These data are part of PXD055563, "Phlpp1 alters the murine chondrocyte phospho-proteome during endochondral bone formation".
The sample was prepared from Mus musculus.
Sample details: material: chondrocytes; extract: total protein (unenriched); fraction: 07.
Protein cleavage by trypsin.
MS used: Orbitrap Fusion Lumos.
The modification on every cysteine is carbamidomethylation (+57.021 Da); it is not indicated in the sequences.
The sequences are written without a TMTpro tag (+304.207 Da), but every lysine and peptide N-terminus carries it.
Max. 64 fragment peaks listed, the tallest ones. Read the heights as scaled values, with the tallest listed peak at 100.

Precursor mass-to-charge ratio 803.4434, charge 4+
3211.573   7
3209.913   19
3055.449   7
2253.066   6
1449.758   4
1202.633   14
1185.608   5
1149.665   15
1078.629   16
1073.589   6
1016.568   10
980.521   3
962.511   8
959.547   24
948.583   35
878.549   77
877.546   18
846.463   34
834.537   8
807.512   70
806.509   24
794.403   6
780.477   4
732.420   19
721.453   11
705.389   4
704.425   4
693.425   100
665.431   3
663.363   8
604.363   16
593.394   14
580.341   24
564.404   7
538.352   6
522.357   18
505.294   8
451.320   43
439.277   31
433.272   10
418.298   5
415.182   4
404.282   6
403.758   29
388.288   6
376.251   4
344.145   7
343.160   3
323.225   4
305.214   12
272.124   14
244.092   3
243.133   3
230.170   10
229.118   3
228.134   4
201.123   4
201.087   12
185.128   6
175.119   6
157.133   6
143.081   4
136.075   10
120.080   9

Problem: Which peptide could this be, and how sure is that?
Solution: {"AEVQNLGGELVVSGVDSAM(+15.99)SLIQAAK": "99%"}

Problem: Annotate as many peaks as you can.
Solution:
- y1, 451.320
- b5, 846.463
- b6, 959.547
- b4, 732.420
- y2, 522.357
- b3, 604.363
- y3, 593.394
- int. GVD, 272.124
- b9, 1202.633
- cleaved tag, 305.214
- y4, 721.453
- b7, 1016.568
- b2, 505.294
- y5, 834.537
- b8, 1073.589
- b9-NH3, 1185.608
- y4-NH3, 704.425
- int. LGG, 228.134
- b1, 376.251
- int. GGE, 244.092

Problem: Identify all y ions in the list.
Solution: y1, y2, y3, y4 and y5.

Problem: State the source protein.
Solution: Catenin alpha-1 (Ctnna1, P26231), residues 798 to 823.

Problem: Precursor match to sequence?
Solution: theoretical_mz=803.4438; error=-0.6 ppm.

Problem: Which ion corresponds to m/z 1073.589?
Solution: That's b8 at m/z 1073.589, in other words the first 8 residues (AEVQNLGG), charge 1+.